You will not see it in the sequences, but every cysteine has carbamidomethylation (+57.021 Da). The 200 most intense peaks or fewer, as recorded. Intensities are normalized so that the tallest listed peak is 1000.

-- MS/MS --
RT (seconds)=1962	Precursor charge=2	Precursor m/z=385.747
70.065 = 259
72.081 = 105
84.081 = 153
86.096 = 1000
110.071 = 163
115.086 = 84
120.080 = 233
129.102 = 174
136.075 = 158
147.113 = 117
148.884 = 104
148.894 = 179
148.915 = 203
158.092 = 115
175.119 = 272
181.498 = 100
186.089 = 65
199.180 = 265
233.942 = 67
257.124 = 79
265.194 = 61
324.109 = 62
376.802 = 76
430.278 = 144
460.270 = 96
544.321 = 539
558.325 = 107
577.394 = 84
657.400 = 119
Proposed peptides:
1) LLNAALR - secure
PTMs: none; Chemical formula: C34H63N11O9; Explained intensity: 50%; Backbone bonds with an ion: 4 of 6; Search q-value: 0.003; Protein: CBF/Mak21 family protein (TGME49_319658, A0A125YPA7); Taxon: Toxoplasma gondii; Stretches of unproven order: A4-L6
Explained peaks: immonium L/I 86.096; y1-NH3 158.092; y1 175.119; internal NA 186.089; a2 199.180; internal NAA 257.124; y4 430.278; y5 544.321; y6 657.400

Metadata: Origin (species): Toxoplasma gondii ME49. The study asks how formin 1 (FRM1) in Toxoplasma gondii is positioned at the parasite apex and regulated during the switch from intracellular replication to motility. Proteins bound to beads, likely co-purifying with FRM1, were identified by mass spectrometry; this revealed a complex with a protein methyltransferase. Recorded for this sample: strain: ME49; extract: in-gel tryptic digest. Protein digestion was performed with trypsin. Acquisition instrument: Orbitrap Eclipse.